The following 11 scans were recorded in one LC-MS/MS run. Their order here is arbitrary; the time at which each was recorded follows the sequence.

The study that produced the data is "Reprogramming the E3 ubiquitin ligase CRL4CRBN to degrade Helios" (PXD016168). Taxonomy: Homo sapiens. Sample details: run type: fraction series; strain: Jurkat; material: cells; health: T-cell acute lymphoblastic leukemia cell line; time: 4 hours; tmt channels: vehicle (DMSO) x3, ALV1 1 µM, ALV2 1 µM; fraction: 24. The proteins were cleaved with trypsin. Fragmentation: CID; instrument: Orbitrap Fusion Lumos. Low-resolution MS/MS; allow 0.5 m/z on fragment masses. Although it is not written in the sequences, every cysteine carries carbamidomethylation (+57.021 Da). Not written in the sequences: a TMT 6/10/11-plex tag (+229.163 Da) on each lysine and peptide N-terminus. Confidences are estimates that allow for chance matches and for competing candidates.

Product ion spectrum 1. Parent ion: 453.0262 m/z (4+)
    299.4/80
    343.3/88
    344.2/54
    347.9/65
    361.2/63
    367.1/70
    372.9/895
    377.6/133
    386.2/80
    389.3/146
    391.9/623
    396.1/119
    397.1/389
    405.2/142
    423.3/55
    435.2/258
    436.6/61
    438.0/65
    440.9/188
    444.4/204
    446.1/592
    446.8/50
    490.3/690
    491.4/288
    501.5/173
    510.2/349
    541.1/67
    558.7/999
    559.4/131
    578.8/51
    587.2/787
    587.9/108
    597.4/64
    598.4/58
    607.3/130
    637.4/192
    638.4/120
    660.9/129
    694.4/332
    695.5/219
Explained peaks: 597.4 -> y5; 299.4 -> y5 2+; 377.6 -> y6 2+ +R; 446.1 -> y7 2+ +H; 510.2 -> y8 2+ +Q; 558.7 -> y9 2+ +P; 372.9 -> y9 3+; 587.2 -> y10 2+ +G; 391.9 -> y10 3+; 660.9 -> y11 2+ +F; 440.9 -> y11 3+; 343.3 -> b1 +L; 490.3 -> b2 +F; 637.4 -> b3 +F; 694.4 -> b4 +G; 607.3 -> b8 2+; 405.2 -> b8 3+; 491.4 -> b2 M+1
Leading candidate: LFFGPQHRPVILR (very high, 99%)
Recorded at 110.5 min

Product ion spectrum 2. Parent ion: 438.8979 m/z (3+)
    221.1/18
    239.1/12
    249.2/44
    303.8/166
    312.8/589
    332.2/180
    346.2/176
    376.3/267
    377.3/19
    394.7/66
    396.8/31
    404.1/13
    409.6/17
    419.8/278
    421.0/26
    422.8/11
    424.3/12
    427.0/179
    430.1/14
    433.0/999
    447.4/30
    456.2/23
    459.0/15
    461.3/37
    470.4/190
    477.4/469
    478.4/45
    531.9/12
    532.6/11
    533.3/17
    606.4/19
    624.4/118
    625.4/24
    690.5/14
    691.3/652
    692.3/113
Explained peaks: 376.3 -> y1 +K; 477.4 -> y2 +T; 624.4 -> y3 +M[+15.9949]; 312.8 -> y3 2+; 691.3 -> b4; 346.2 -> b4 2+; 419.8 -> b5 2+ +M[+15.9949]; 470.4 -> b6 2+ +T; 461.3 -> b6-H2O 2+; 433.0 -> prec-H2O 3+; 377.3 -> y1 M+1; 478.4 -> y2 M+1; 625.4 -> y3 M+1; 692.3 -> b4 M+1
Leading candidate: MDSQM[+15.9949]TK (high, 95%)
Recorded at 96.5 min

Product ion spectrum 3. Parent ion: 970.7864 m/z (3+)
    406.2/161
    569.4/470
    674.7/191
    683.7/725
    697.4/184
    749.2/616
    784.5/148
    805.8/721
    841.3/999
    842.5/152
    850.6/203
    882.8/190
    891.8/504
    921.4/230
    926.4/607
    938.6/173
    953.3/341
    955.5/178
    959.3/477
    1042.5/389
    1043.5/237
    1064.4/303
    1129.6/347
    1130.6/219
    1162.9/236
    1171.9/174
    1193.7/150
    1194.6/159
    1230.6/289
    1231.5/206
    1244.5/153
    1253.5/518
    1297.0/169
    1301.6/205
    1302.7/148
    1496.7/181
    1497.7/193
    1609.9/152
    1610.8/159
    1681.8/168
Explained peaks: 406.2 -> y4; 569.4 -> y5 +Y; 697.4 -> y6 +Q; 784.5 -> y7 +S; 955.5 -> y9 +NG; 1042.5 -> y10 +S; 1129.6 -> y11 +S; 1230.6 -> y12 +T; 1301.6 -> y13 +A; 1193.7 -> b10; 1496.7 -> b13 +DGM; 749.2 -> b13 2+; 1609.9 -> b14 +L; 805.8 -> b14 2+; 891.8 -> b16 2+ +AT; 1064.4 -> b20 2+; 1171.9 -> b22 2+ +SQ; 1253.5 -> b23 2+ +Y; 1297.0 -> b24 2+ +S; 841.3 -> y8 or b15 2+; 850.6 -> b6 or y17-H2O 2+; 1043.5 -> y10 M+1; 1130.6 -> y11 M+1; 1231.5 -> y12 M+1; 1302.7 -> y13 M+1; 1497.7 -> b13 M+1; 1610.8 -> b14 M+1
Leading candidate: FSASDLTNGADGMLATSSNGSQYSGSR (very high, 99%)
Recorded at 133.0 min

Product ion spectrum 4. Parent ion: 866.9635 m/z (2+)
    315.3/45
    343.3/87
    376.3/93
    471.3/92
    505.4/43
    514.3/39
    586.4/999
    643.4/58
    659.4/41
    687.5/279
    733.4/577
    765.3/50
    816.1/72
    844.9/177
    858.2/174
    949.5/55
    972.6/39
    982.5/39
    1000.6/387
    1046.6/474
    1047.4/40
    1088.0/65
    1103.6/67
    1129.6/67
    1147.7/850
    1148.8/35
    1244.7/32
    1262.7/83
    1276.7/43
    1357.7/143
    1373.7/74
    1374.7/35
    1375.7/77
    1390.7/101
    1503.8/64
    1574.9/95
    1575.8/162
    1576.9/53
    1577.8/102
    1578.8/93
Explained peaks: 376.3 -> y1 +K; 505.4 -> y2 +E; 733.4 -> y4 +PM; 949.5 -> y6 +SE; 1046.6 -> y7 +P; 1147.7 -> y8 +T; 1262.7 -> y9 +D; 1390.7 -> y10 +Q; 343.3 -> b1 +L; 471.3 -> b2 +Q; 586.4 -> b3 +D; 687.5 -> b4 +T; 1000.6 -> b7 +PSE; 1357.7 -> b10 +PME; 1129.6 -> y8-H2O; 1244.7 -> y9-H2O; 1373.7 -> y10-NH3; 982.5 -> b7-H2O; 315.3 -> a1; 659.4 -> a4; 972.6 -> a7; 858.2 -> prec-H2O 2+; 1047.4 -> y7 M+1; 1148.8 -> y8 M+1; 1374.7 -> y10-NH3 M+1
Leading candidate: LQDTPSEPMEK (very high, 99%)
Recorded at 64.9 min

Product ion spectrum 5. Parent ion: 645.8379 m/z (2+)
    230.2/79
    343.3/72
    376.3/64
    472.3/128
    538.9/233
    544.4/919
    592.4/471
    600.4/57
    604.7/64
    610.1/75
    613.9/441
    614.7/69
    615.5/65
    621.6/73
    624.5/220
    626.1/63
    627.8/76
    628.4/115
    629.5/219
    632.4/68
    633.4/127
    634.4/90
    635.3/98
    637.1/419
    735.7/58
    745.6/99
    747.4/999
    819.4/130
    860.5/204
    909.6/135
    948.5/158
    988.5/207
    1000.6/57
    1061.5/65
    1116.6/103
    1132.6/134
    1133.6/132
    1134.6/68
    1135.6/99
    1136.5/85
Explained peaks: 544.4 -> y4; 819.4 -> y6 +CD; 948.5 -> y7 +E; 343.3 -> b1 +L; 472.3 -> b2 +E; 632.4 -> b3 +C; 747.4 -> b4 +D; 860.5 -> b5 +L; 988.5 -> b6 +Q; 1116.6 -> b7 +Q; 637.1 -> prec-H2O 2+
Leading candidate: LECDLQQR (very high, 99%)
Recorded at 36.8 min

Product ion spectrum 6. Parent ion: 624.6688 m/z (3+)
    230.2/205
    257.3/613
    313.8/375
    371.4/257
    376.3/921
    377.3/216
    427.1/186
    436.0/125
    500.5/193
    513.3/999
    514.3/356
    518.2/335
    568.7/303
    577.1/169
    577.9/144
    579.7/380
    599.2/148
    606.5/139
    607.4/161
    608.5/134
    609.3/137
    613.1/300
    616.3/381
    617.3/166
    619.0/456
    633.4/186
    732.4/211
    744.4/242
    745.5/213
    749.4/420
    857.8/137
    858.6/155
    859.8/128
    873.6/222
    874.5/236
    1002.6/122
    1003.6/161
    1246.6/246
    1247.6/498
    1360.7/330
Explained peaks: 376.3 -> y1 +K; 513.3 -> y2 +H; 257.3 -> y2 2+; 313.8 -> y3 2+ +I; 371.4 -> y4 2+ +D; 436.0 -> y5 2+ +E; 500.5 -> y6 2+ +E; 616.3 -> b3 +TWV; 744.4 -> b4 +Q; 873.6 -> b5 +E; 1002.6 -> b6 +E; 1246.6 -> b8 +ED; 609.3 -> y3-NH3; 619.0 -> prec-H2O 3+; 377.3 -> y1 M+1; 514.3 -> y2 M+1; 617.3 -> b3 M+1
Leading candidate: TWVQEEEDIHK (very high, 99%)
Recorded at 72.1 min

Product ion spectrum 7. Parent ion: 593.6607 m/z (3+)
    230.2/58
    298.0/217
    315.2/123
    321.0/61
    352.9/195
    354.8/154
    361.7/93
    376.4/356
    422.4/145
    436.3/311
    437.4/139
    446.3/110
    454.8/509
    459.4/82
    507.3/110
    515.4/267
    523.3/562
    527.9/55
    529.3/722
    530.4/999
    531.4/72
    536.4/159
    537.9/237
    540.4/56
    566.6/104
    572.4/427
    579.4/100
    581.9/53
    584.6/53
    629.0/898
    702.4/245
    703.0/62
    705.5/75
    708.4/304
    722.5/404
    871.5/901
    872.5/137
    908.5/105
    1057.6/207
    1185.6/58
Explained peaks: 376.4 -> y1 +K; 523.3 -> y2 +M[+15.9949]; 722.5 -> y4 +QA; 361.7 -> y4 2+; 908.5 -> y5 +W; 454.8 -> y5 2+; 536.4 -> y6 2+ +Y; 708.4 -> b4; 354.8 -> b4 2+; 871.5 -> b5 +Y; 436.3 -> b5 2+; 1057.6 -> b6 +W; 529.3 -> b6 2+; 1185.6 -> b7 +Q; 629.0 -> b8 2+ +A; 702.4 -> b9 2+ +M[+15.9949]; 705.5 -> y4-NH3; 298.0 -> y3 2+ or b3 2+; 872.5 -> b5 M+1
Leading candidate: LHDLYWQAM[+15.9949]K (very high, 99%)
Recorded at 95.6 min

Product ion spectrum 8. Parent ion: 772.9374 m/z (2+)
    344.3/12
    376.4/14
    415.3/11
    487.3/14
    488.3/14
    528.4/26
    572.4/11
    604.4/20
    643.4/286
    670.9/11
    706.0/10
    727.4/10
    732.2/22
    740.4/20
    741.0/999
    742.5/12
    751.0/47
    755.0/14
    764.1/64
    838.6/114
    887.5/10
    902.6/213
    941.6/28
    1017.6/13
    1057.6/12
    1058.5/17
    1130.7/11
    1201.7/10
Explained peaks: 902.6 -> y8; 344.3 -> b1 +N; 528.4 -> b3 +AL; 643.4 -> b4 +D; 887.5 -> b6 +PM[+15.9949]; 764.1 -> prec-H2O 2+
Leading candidate: NALDPM[+15.9949]SVLLAR (very high, 99%)
Recorded at 120.8 min

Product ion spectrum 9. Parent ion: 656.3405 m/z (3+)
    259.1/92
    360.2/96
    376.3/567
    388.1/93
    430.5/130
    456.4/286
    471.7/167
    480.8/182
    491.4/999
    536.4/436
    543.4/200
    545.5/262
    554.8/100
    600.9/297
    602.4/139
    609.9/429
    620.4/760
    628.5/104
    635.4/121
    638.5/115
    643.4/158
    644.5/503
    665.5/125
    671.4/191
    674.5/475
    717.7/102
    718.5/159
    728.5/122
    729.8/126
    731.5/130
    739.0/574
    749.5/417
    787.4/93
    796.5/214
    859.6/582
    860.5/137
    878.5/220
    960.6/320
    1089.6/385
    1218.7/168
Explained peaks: 376.3 -> y1 +K; 491.4 -> y2 +D; 620.4 -> y3 +E; 749.5 -> y4 +E; 878.5 -> y5 +E; 554.8 -> y7 2+ +TE; 456.4 -> b2 +LL; 543.4 -> b3 +S; 671.4 -> b4 +Q; 728.5 -> b5 +G; 859.6 -> b6 +M; 430.5 -> b6 2+; 960.6 -> b7 +T; 480.8 -> b7 2+; 1089.6 -> b8 +E; 545.5 -> b8 2+; 1218.7 -> b9 +E; 609.9 -> b9 2+; 674.5 -> b10 2+ +E; 739.0 -> b11 2+ +E; 796.5 -> b12 2+ +D; 602.4 -> y3-H2O; 731.5 -> y4-H2O; 536.4 -> b8-H2O 2+; 600.9 -> b9-H2O 2+; 665.5 -> b10-H2O 2+; 729.8 -> b11-H2O 2+; 787.4 -> b12-H2O 2+; 860.5 -> b6 M+1
Leading candidate: LLSQGMTEEEEDK (very high, 99%)
Recorded at 90.4 min

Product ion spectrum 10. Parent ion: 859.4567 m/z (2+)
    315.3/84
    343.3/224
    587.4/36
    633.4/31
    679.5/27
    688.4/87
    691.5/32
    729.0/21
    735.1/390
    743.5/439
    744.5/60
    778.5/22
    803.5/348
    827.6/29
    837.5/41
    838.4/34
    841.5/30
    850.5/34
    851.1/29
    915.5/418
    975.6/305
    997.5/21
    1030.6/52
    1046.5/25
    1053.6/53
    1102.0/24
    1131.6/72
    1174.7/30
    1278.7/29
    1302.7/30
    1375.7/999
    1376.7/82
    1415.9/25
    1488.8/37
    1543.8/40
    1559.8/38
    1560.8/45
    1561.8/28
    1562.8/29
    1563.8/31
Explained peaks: 743.5 -> y6; 915.5 -> y8 +GD; 1030.6 -> y9 +D; 1131.6 -> y10 +T; 1278.7 -> y11 +F; 1375.7 -> y12 +P; 343.3 -> b1 +L; 587.4 -> b3 +PF; 803.5 -> b5 +TD; 975.6 -> b7 +GD; 1046.5 -> b8 +A; 1174.7 -> b9 +Q; 1302.7 -> b10 +Q; 1415.9 -> b11 +L; 1543.8 -> b12 +Q; 841.5 -> y7-NH3; 679.5 -> y12-H2O 2+; 315.3 -> a1; 688.4 -> b4 or y12 2+; 850.5 -> prec-H2O 2+; 744.5 -> y6 M+1; 1376.7 -> y12 M+1
Leading candidate: LPFTDGDAQQLQR (very high, 99%)
Recorded at 101.3 min

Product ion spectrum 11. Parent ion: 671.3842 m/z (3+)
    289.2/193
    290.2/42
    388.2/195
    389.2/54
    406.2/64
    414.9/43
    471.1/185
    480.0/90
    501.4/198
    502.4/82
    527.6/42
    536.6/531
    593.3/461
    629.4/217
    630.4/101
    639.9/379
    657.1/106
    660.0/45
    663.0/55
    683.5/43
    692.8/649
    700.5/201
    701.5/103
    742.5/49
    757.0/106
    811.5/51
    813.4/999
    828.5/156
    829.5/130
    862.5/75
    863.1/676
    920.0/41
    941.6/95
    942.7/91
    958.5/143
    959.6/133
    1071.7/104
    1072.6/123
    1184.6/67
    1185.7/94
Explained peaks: 289.2 -> y2 +NR; 388.2 -> y3 +V; 501.4 -> y4 +L; 629.4 -> y5 +Q; 700.5 -> y6 +A; 828.5 -> y7 +Q; 414.9 -> y7 2+; 941.6 -> y8 +I; 742.5 -> b5; 958.5 -> b7 +SE; 480.0 -> b7 2+; 1071.7 -> b8 +I; 536.6 -> b8 2+; 1184.6 -> b9 +I; 593.3 -> b9 2+; 657.1 -> b10 2+ +Q; 692.8 -> b11 2+ +A; 813.4 -> b13 2+ +QL; 862.5 -> b14 2+ +V; 389.2 -> y3 M+1; 502.4 -> y4 M+1; 630.4 -> y5 M+1; 701.5 -> y6 M+1
Leading candidate: ALAEQSEIIQAQLVNR (very high, 99%)
Recorded at 136.0 min